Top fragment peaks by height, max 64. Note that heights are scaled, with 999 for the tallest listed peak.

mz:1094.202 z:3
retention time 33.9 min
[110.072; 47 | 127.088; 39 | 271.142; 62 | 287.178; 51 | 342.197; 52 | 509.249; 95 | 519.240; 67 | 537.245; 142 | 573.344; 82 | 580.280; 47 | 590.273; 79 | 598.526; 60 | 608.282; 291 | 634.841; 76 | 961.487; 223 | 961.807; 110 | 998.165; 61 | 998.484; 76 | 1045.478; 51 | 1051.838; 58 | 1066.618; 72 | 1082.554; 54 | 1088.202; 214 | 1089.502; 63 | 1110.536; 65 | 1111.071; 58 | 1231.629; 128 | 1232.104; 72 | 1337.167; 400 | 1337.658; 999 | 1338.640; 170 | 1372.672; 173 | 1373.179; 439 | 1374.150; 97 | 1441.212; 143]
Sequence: EAAQHAPDLEYSWLNTWPTTPSPDLRER
Certainty: toss-up
Runners-up: none
Observed mass: 3279.584 Da
Explained peaks: 110.072 (H immonium), 271.142 (internal AAQ), 287.178 (y4^2), 509.249 (a5), 519.240 (b5-18), 537.245 (b5), 573.344 (y4), 590.273 (b6-18), 608.282 (b6), 634.841 (y11^2), 1045.478 (b10-17), 1088.202 (precursor-18^3), 1337.167 (y22^2), 1337.658 (y22^2 isotope), 1372.672 (y23^2), 1373.179 (y23^2 isotope), 1441.212 (y24^2)

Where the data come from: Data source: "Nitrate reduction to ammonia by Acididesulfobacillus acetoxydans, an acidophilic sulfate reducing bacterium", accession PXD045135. Organism of origin: Acididesulfobacillus acetoxydans. Proteolytic enzyme: trypsin. Acquisition: HCD on Orbitrap Exploris 480.